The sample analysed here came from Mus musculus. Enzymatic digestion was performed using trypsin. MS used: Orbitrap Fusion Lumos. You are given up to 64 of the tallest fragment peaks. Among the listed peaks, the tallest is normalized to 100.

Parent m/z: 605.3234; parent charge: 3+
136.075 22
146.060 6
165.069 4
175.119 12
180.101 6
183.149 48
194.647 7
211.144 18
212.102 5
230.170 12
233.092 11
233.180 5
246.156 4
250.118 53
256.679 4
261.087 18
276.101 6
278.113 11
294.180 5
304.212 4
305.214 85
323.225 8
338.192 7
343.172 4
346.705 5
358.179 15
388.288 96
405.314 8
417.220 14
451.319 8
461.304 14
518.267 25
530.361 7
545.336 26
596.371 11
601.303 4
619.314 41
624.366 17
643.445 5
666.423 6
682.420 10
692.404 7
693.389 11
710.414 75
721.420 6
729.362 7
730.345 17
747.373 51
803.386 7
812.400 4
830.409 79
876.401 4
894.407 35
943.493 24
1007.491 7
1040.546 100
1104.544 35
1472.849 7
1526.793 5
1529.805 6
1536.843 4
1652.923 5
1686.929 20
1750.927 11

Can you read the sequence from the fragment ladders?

At charge 3+, a precursor m/z of 605.3234 gives a neutral mass of 1812.948 Da.

The y ladder begins at 19.018 (water plus a proton) and is read from the C-terminus:
y1 175.119: +156.101 = R
y2 246.156: +71.037 = A
y4 417.220: +171.064 = a gap, perhaps G + N
y5 518.267: +101.047 = T
y6 619.314: +101.047 = T
y7 747.373: +128.059 = Q
y8 894.407: +147.034 = M(+15.99)
y9 1007.491: +113.084 = L/I
y10 1104.544: +97.053 = P
y11 1536.843: +432.299 = K(+304.21)
From the final y ion to the whole peptide (MH+): 277.11 = a gap, perhaps N + Y

We read the b series from the N-terminus, starting from a proton (1.007):
b2 278.113: +277.106 = a gap, perhaps N + Y
b3 710.414: +432.301 = K(+304.21)

Reading, N- to C-terminus: [277.106]K[TMTpro]PLM[Oxidation]QTT[171.064]AR (unresolved stretches are given as masses). L = Leu or Ile.

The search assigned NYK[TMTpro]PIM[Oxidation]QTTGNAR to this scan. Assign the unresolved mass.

The gap of 277.106 is NY, calculated 277.106.
The gap of 171.064 is GN, calculated 171.064.
The whole peptide comes to 1812.948 Da, against 1812.948 measured.

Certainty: very strong, 99%
Fragment ions: 136.08 is immonium Y | 175.12 is y1 | 246.16 is y2 | 250.12 is a2 | 261.09 is b2-NH3 | 278.11 is b2 | 305.21 is whole tag | 343.17 is y3-NH3 | 346.71 is b3-H2O^2 | 358.18 is internal PIM[Oxidation] | 417.22 is y4 | 518.27 is y5 | 601.30 is y6-H2O | 619.31 is y6 | 643.45 is internal K[TMTpro]PI | 682.42 is a3 | 692.40 is b3-H2O | 693.39 is b3-NH3 | 710.41 is b3 | 729.36 is y7-H2O | 730.35 is y7-NH3 | 747.37 is y7 | 830.41 is y8-CH4SO | 876.40 is y8-H2O | 894.41 is y8 | 943.49 is y9-CH4SO | 1007.49 is y9 | 1040.55 is y10-CH4SO | 1104.54 is y10 | 1472.85 is y11-CH4SO | 1536.84 is y11